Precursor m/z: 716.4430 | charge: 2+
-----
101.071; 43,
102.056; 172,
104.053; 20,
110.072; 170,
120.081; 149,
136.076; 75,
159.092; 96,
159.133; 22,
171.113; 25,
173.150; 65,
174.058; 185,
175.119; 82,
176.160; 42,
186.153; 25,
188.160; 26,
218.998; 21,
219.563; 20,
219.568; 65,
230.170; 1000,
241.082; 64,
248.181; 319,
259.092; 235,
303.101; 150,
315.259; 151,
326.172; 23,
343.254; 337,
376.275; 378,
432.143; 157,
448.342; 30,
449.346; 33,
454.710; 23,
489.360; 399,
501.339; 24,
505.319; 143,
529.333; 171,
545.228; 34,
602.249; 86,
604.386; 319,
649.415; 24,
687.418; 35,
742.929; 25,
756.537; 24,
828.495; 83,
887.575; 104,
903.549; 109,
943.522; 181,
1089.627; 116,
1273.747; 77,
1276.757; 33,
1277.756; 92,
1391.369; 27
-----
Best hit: (tmt)-LWWLDLK(tmt)
Confidence: 98%
Modifications: a TMT 6/10/11-plex tag on the N-terminus and a TMT 6/10/11-plex tag on K7
Precursor error: +1.6 ppm
Matched intensity: 54%
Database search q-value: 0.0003
Taxon: Homo sapiens
Order not fixed by the main ion series: W3-L4
Matched peaks: 159.092 immonium W, 230.170 intact tag, 315.259 a1, 343.254 b1, 376.275 y1, 489.360 y2, 501.339 a2, 529.333 b2, 604.386 y3, 687.418 a3, 828.495 b4, 903.549 y5, 943.522 b5, 1089.627 y6

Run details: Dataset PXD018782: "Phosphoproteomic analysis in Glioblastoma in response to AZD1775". The specimen is from Homo sapiens. The proteins underwent trypsin digestion. MS/MS fragmentation: HCD.